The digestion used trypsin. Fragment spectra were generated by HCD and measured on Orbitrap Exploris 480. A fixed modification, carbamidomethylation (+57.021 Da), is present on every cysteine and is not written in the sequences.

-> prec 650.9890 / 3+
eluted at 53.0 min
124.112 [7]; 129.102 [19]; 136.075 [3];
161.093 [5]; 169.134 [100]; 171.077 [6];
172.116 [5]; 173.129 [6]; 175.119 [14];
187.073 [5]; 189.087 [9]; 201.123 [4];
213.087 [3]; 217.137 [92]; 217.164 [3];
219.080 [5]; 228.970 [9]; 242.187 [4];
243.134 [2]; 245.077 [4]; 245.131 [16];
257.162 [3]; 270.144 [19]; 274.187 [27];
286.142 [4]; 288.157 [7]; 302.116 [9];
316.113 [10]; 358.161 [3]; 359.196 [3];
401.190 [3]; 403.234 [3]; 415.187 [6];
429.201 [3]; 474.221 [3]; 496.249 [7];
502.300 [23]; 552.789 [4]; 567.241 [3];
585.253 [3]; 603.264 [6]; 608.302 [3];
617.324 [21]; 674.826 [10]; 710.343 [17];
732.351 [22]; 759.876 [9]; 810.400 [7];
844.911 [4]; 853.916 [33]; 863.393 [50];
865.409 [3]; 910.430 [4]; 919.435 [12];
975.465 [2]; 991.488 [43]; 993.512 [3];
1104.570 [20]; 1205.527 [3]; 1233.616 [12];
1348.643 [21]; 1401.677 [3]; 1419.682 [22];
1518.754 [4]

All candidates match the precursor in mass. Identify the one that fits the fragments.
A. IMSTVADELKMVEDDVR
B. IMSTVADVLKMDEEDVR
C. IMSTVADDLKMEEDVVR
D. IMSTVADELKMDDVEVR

(D)
Matching the b and y ions to the spectrum gives 19 for A, 13 for B, 15 for C and 22 for D.

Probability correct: 0.99
Peaks accounted for: 217.137 (a2), 863.393 (y7), 991.488 (y8), 853.916 (y15²⁺), 274.187 (y2), 502.300 (y4), 1419.682 (y12), 732.351 (y6), 617.324 (y5), 1348.643 (y11), 1104.570 (y9), 270.144 (internal STV-H2O), 710.343 (y12²⁺), 245.131 (b2), 175.119 (y1), 919.435 (y16²⁺), 1233.616 (y10), 316.113 (internal ADE), 674.826 (y11²⁺), 189.087 (internal ST), 759.876 (y13²⁺), 496.249 (y8²⁺), 810.400 (y14²⁺), 288.157 (internal STV), 173.129 (internal TV-CO), 171.077 (internal ST-H2O), 161.093 (internal ST-CO), 187.073 (internal AD), 219.080 (internal MS), 552.789 (y9²⁺), 1518.754 (y13), 242.187 (internal LK), 844.911 (y15-H2O²⁺), 245.077 (internal DE), 286.142 (internal VAD), 201.123 (internal TV), 910.430 (y16-H2O²⁺), 608.302 (y10-H2O²⁺), 403.234 (y3), 1401.677 (y12-H2O), 358.161 (y6-NH3²⁺), 257.162 (y2-NH3), 429.201 (internal ADEL), 243.134 (internal EL)